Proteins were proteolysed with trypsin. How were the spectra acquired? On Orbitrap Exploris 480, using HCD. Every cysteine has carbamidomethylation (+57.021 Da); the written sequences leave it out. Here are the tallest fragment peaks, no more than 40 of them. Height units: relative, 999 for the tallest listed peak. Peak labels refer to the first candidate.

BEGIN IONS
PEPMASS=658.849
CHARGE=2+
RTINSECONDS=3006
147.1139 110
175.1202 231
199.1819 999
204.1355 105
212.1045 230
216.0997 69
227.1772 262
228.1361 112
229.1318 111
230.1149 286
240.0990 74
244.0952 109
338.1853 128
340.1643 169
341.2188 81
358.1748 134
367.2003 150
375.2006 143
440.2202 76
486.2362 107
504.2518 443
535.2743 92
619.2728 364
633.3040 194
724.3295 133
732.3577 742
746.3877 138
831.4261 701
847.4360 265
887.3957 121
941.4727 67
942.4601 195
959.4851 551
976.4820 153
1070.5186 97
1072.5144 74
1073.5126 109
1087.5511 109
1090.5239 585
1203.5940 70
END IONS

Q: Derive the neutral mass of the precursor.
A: (m/z − 1.00728) × 2 = 1315.683 Da.

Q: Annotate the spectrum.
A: 147.1139 -> y1 +K, 204.1355 -> y2 +G, 367.2003 -> y3 +Y, 633.3040 -> y5 +EH, 746.3877 -> y6 +I, 847.4360 -> y7 +T, 976.4820 -> y8 +E, 1090.5239 -> y9 +N, 227.1772 -> b2 +II, 341.2188 -> b3 +N, 1072.5144 -> y9-H2O, 199.1819 -> a2, 216.0997 -> int NE-CO, 228.1361 -> int IN, 244.0952 -> int NE

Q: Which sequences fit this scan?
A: IINETIEHYGK (secure)
Likely also present: GATQQVIDEAER, charge 2, m/z 658.83; its peaks: 175.1202 -> y1, 230.1149 -> b3, 358.1748 -> b4, 375.2006 -> y3, 486.2362 -> b5, 619.2728 -> y5, 732.3577 -> y6, 831.4261 -> y7, 942.4601 -> b9, 959.4851 -> y8, 1087.5511 -> y9